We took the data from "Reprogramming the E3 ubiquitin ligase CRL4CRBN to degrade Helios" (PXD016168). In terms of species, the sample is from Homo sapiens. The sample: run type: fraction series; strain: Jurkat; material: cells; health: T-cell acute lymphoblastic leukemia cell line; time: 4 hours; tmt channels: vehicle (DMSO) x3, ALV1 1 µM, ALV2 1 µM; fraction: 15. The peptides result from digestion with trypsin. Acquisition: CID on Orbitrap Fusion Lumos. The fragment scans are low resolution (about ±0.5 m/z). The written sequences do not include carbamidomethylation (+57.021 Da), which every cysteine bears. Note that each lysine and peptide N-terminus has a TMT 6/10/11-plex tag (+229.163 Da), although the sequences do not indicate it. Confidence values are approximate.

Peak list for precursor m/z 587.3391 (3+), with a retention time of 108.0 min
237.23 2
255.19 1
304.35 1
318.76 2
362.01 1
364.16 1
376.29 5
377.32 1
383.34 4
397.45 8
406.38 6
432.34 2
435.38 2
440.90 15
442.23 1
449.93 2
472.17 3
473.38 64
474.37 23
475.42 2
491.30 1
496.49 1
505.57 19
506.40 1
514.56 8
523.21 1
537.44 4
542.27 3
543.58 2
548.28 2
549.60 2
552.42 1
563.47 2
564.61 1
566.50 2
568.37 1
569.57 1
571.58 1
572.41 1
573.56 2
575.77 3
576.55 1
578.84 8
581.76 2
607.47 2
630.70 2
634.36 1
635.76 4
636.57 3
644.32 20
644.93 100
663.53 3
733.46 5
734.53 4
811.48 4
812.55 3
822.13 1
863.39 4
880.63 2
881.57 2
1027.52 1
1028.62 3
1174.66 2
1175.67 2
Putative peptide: TPNPTASEFIPK
Confidence in the match: confident
Alternatives: n/a
Modifications: only the fixed ones
Mass error: +1.9 ppm
Matched intensity: 52%
Bond coverage: 6 of 11
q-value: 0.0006
From protein: PAN2-PAN3 deadenylation complex subunit PAN3 (PAN3, Q58A45)
Location: 285-296
Taxon: Homo sapiens
Neutral mass: 1758.995 Da
Fragment matches:
237.23	y2 2+
376.29	y1
377.32	y1 isotope
397.45	b6-H2O 2+
406.38	b6 2+
440.90	b7-H2O 2+
473.38	y2
474.37	y2 isotope
505.57	b8-H2O 2+
514.56	b8 2+
542.27	b3
578.84	b9-H2O 2+
644.32	b10 2+
733.46	y4
811.48	b6
812.55	b6 isotope
1027.52	b8
1174.66	b9
1175.67	b9 isotope